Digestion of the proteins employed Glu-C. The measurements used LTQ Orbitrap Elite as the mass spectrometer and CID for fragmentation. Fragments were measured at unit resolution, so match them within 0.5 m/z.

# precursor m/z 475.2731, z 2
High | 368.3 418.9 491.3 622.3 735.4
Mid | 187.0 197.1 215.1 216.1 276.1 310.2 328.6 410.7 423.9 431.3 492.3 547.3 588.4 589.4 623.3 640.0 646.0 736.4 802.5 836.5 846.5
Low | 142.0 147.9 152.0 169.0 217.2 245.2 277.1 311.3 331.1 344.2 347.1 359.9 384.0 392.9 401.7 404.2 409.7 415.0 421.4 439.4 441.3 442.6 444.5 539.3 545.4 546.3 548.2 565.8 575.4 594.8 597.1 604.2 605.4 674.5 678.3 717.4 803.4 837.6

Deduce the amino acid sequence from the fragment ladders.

The uncharged mass of the precursor at m/z 475.2731 (2+) is 948.532 Da.

Take water plus a proton (19.018) as the start and read the y series from the C-terminus:
y2 276.1: +257.1 = possibly A + W, or C(+57.02) + P, or E + K/Q, or R + T (order not shown)
y3 404.2: +128.1 = K/Q
y4 491.3: +87.1 = S
y5 622.3: +131.0 = M
y6 735.4: +113.1 = L/I
y7 836.5: +101.1 = T
Gap between the last y ion and the whole peptide (MH+): 113.0 = L/I

Here is the b series, read from the N-terminus and starting from a proton (1.007):
b2 215.1: +214.1 = possibly D + V, or L/I + T (order not shown)
b ion 546.3: +331.2 = a gap, left open
b ion 674.5: +128.2 = K/Q
b ion 802.5: +128.0 = K/Q
From the final b ion to the whole peptide (MH+ minus water): 129.0 = E

The matched peptide reads LTIMSKKE and has a calculated mass of 948.531 Da. The masses do not tell L from I or K from Q, so that choice is not read from the ladders.

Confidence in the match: very high, 99%
Peak identities: 276.1 (y2) | 404.2 (y3) | 491.3 (y4) | 622.3 (y5) | 735.4 (y6) | 368.3 (y6++) | 836.5 (y7) | 418.9 (y7++) | 215.1 (b2) | 546.3 (b5) | 674.5 (b6) | 802.5 (b7) | 717.4 (y6-H2O) | 197.1 (b2-H2O) | 310.2 (b3-H2O) | 441.3 (b4-H2O) | 187.0 (a2) | 431.3 (a4) | 492.3 (y4 isotope) | 623.3 (y5 isotope) | 736.4 (y6 isotope) | 803.4 (b7 isotope) | 837.6 (y7 isotope)